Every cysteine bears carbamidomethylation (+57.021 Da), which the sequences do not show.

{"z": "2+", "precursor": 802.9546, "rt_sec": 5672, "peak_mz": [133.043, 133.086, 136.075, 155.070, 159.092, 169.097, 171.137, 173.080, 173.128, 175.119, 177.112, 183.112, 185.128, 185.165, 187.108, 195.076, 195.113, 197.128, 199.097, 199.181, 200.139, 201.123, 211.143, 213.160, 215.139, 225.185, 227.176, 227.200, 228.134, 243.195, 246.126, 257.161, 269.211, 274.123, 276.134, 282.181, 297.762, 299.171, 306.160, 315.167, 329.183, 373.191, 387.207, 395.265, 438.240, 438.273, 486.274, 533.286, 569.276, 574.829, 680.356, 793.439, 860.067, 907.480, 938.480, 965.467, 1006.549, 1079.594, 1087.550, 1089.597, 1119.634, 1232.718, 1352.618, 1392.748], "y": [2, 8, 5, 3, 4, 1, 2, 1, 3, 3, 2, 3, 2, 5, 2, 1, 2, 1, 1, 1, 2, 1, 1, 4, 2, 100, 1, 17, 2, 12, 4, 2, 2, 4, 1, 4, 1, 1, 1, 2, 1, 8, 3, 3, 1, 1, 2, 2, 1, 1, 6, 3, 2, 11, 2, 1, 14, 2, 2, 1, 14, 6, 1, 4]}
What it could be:
1. VLCILVNIFGGIMR (99%)
Calculated monoisotopic mass: 1603.8942 Da
Precursor mass error: +0.3 ppm
Matched intensity: 29%
Taxon: Drosophila melanogaster
Neutral mass: 1603.895 Da
Order not shown by the fragments: V1-L2, G10-I12
Peak annotations:
1119.63,y10
1006.55,y9
907.48,y8
373.19,b3
1232.72,y11
680.36,y6
185.17,a2
1392.75,y12
213.16,b2
387.21,int LCI
793.44,y7
175.12,y1
133.04,Imm-C(cam)
228.13,int GGI
533.29,y5
486.27,b4
306.16,y2

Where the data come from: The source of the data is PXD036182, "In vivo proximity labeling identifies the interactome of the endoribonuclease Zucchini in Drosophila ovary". Sample from Drosophila melanogaster. Recorded for this sample: material: ovary; genotype: transgenic Zucchini-TurboID; treatment: bait: Zucchini-TurboID; extract: streptavidin-enriched biotinylated peptides. Peptides were produced with trypsin as the protease. Fragment spectra were generated by HCD and measured on Orbitrap Eclipse.